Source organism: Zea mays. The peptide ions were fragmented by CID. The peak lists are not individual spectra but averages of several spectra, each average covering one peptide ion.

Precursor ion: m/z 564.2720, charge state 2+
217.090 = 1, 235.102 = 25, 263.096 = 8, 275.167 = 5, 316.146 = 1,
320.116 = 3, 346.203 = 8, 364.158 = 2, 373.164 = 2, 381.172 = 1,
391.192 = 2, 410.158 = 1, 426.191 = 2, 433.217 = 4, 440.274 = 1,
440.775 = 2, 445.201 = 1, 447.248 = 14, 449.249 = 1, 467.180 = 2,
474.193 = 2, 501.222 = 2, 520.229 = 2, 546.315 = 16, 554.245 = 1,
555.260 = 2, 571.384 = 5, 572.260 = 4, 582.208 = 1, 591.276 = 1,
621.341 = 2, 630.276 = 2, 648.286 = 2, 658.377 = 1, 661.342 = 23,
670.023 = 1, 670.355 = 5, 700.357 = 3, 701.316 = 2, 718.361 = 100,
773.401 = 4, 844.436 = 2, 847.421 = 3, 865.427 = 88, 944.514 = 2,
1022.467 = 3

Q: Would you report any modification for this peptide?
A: Nope.

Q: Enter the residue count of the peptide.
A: A total of 11 residues.

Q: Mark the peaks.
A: [(275.167, "y3 +GAK"), (346.203, "y4 +A"), (447.248, "y5 +T"), (546.315, "y6 +V"), (661.342, "y7 +D"), (718.361, "y8 +G"), (865.427, "y9 +F"), (433.217, "y9^2"), (263.096, "b2 +DF"), (467.180, "b4 +FG"), (582.208, "b5 +D"), (700.357, "y8-H2O"), (847.421, "y9-H2O"), (235.102, "a2"), (555.260, "precursor-H2O^2"), (316.146, "internal DVT"), (320.116, "internal FGD"), (373.164, "internal GDVT")]

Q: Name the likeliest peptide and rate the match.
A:
  DFFGDVTAGAK 99%

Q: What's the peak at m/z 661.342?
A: The identity of the m/z 661.342 peak is y7: the last 7 residues (DVTAGAK), charge 1+.

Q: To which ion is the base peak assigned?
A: Ion: y8. m/z: 718.361. Corresponds to the last 8 residues (GDVTAGAK), charge 1+.